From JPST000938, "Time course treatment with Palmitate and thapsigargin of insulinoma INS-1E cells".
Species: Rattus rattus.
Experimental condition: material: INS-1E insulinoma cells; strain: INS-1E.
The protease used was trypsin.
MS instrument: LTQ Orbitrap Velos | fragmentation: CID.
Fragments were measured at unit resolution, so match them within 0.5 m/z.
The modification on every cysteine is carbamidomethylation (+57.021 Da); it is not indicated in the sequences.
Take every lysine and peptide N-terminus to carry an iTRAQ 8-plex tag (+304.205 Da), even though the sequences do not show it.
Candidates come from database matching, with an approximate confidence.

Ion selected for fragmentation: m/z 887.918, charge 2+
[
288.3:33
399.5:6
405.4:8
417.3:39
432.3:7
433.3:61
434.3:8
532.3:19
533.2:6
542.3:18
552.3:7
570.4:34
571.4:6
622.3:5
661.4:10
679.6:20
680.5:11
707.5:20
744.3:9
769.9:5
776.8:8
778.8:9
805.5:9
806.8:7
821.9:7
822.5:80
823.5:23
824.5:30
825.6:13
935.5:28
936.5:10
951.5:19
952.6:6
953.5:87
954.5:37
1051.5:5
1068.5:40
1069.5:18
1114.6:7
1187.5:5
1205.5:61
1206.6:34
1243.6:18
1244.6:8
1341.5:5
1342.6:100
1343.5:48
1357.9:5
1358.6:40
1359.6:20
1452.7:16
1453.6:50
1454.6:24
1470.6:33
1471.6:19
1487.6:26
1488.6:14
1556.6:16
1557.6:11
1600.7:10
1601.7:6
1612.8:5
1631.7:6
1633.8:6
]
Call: QHHDEYEDEIR
Certainty: 99%
Formula: C68[13C]7H111N22[15N]O27
Bond coverage: 10 of 10
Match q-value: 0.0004
Measured neutral mass: 1773.821 Da
Order not fixed by the main ion series: none
Identified fragments: 1342.6: y10, 953.5: y7, 822.5: b4, 433.3: b1, 1205.5: y9, 1343.5: y10 13C, 1068.5: y8, 1358.6: b8, 417.3: y3, 954.5: y7 13C, 570.4: b2, 1206.6: y9 13C, 288.3: y2, 824.5: y6, 935.5: y7-H2O, 1487.6: b9, 823.5: b4 13C, 1359.6: b8 13C, 707.5: b3, 532.3: y4, 951.5: b5, 1069.5: y8 13C, 1243.6: b7, 542.3: a2, 1488.6: b9 13C, 825.6: y6 13C, 661.4: y5, 1600.7: b10, 805.5: b4-NH3, 744.3: b9++, 1244.6: b7 13C, 405.4: a1, 434.3: b1 13C, 1114.6: b6, 552.3: b2-H2O, 952.6: b5 13C, 1601.7: b10 13C, 533.2: y4 13C, 571.4: b2 13C, 622.3: b7++, 1051.5: y8-NH3, 1341.5: b8-NH3, 1187.5: y9-H2O